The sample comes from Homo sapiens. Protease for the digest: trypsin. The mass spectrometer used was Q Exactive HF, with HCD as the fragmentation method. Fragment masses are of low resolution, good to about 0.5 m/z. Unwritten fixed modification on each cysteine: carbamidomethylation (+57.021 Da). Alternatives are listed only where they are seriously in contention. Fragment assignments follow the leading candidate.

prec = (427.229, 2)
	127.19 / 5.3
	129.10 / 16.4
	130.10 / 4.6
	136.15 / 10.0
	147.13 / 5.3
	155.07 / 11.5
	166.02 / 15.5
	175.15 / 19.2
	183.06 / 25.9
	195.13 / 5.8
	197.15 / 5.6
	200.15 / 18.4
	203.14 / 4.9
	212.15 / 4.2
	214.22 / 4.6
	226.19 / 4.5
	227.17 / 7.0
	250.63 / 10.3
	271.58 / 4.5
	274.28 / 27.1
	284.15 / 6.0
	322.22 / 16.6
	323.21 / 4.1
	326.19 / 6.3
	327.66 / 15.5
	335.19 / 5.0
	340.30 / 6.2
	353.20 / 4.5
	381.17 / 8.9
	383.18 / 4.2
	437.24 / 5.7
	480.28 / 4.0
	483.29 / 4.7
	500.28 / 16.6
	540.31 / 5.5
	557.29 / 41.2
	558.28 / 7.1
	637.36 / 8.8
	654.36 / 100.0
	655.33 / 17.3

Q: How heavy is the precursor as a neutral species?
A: Subtract 1.00728 from the m/z and multiply the result by 2: 852.443 Da.

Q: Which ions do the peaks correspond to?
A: 175.15 -> y1, 183.06 -> b2-NH3, 200.15 -> b2, 250.63 -> y4^2, 274.28 -> y2, 326.19 -> a4, 327.66 -> y6^2, 483.29 -> y4-NH3, 500.28 -> y4, 540.31 -> y5-NH3, 557.29 -> y5, 558.28 -> y5+i, 637.36 -> y6-NH3, 654.36 -> y6, 655.33 -> y6+i

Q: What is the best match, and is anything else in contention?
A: AQPGPEVR (prob. 99%)

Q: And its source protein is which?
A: RNA polymerase II subunit A C-terminal domain phosphatase (CTDP1, Q9Y5B0), residues 765 to 772.

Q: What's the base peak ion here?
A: The signal at m/z 654.36 corresponds to y6, namely the last 6 residues (PGPEVR), charge 1+.